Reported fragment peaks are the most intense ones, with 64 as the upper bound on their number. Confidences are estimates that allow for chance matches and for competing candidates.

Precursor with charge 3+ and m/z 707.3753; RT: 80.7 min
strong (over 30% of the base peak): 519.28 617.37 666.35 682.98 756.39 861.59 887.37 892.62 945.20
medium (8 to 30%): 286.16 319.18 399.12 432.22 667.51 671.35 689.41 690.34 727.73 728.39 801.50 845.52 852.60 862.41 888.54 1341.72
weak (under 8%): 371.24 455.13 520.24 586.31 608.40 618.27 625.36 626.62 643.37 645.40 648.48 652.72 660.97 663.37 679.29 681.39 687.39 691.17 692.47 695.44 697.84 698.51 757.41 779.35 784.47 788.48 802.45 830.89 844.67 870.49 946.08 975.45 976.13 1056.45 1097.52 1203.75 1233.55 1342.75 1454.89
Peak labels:
286.16	b3
319.18	y3
371.24	a4
399.12	b4
432.22	y4
519.28	y5
520.24	y5 isotope
608.40	y11-H2O 2+
617.37	y11 2+
625.36	b6-H2O
643.37	b6
666.35	y6
667.51	y6 isotope
671.35	b12 2+
682.98	y12 2+
727.73	b13 2+
756.39	b7
757.41	b7 isotope
779.35	y7
801.50	b14 2+
852.60	y15-H2O 2+
861.59	y15 2+
887.37	b8
888.54	b8 isotope
892.62	b16-H2O 2+
945.20	b17 2+
975.45	y17 2+
1097.52	b10
1233.55	y11
1341.72	b12
1342.75	b12 isotope
1454.89	b13
Ranking:
* AVDLPFLMPIEDIFSISGR - 99%
Calculated mass: 2119.1024 Da
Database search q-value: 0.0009
From protein: Elongation factor Tu (tuf, A0A7W7ZAR6)
Location: 207-225
Observed mass: 2119.104 Da
Order not fixed by the main ion series: A1-V2, P5-F6, P9-I10, E11-D12, G18-R19

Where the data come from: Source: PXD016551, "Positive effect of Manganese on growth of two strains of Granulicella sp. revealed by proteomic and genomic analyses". Taxon: Granulicella sp. The study tests how manganese, the trace element that best enhanced growth, changes the cytosolic proteome of two Acidobacteria strains (Granulicella sp. 5B5 and WH15) isolated from decaying wood. Cultures grown in PSYL5 medium with MnCl2 or without trace elements were harvested at day 4 in triplicate, and protein lanes were cut into gel slices for LC-MS/MS. Cells bead-beaten in TE buffer, cytosolic proteins separated by SDS-PAGE, lanes cut into 10 slices, in-gel trypsin digestion; EASY-nLC II 76 min gradient, LTQ Orbitrap Velos, data-dependent top-20 CID, positive mode. Conditions of this sample: strain: WH15; genome: CP042596; material: cells (cytosolic protein extract); time: day 4 of growth; medium: PSYL5 medium. Protein digestion was performed with trypsin. How were the spectra acquired? On LTQ Orbitrap Velos, using CID. Low-resolution MS/MS; allow 0.5 m/z on fragment masses.